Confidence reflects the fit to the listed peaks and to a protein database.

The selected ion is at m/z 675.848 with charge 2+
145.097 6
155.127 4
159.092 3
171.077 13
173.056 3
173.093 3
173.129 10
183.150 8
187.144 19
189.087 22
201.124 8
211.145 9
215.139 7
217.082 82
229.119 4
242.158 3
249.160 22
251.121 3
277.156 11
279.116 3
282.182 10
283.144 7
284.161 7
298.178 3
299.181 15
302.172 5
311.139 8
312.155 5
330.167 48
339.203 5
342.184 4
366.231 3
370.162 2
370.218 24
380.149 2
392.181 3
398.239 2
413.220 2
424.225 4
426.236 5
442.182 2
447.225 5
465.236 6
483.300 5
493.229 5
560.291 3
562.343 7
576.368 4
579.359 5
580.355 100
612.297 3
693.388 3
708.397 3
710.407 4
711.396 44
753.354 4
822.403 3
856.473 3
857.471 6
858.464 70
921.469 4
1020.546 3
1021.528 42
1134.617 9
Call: TDLYFMPLAGSK[Label:13C(6)15N(2)] - 99%
Elemental formula: C56[13C]6H95N11[15N]2O18S; Calculated monoisotopic mass: 1349.6781 Da; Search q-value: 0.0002; Source protein: Arginine-glutamic acid dipeptide repeats protein (RERE, Q9P2R6); Position in protein: 1147-1158; Observed mass: 1349.681 Da
Ion assignments: y6 = 580.36, b2 = 217.08, y8 = 858.46, b3 = 330.17, y7 = 711.40, y9 = 1021.53, y4 = 370.22, a2 = 189.09, int LY-CO = 249.16, y3 = 299.18, int LY = 277.16, int PLA = 282.18, y10 = 1134.62, int PL = 211.15, int DL-CO = 201.12, int YF = 311.14, int PL-CO = 183.15, y6-H2O = 562.34, int YF-CO = 283.14, a4 = 465.24, a3 = 302.17, b3-H2O = 312.16, y5 = 483.30, int PLAG = 339.20, int PLAGS = 426.24, b4 = 493.23, int DL = 229.12, int MPL = 342.18, int LYF = 424.23, y1 = 155.13, y7-H2O = 693.39, int DLY = 392.18, int FM-CO = 251.12, int FM = 279.12, y2 = 242.16, int MPLA = 413.22, int YFM = 442.18

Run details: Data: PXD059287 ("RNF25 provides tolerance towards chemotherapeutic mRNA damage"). Organism of origin: Homo sapiens. Sample conditions: strain: HAP1; material: cells; dose: 5 µM; time: 4 hours; extract: diGly (ubiquitin remnant) peptide enrichment. The enzyme used for digestion was trypsin. Recorded with HCD fragmentation (instrument: Q Exactive Plus).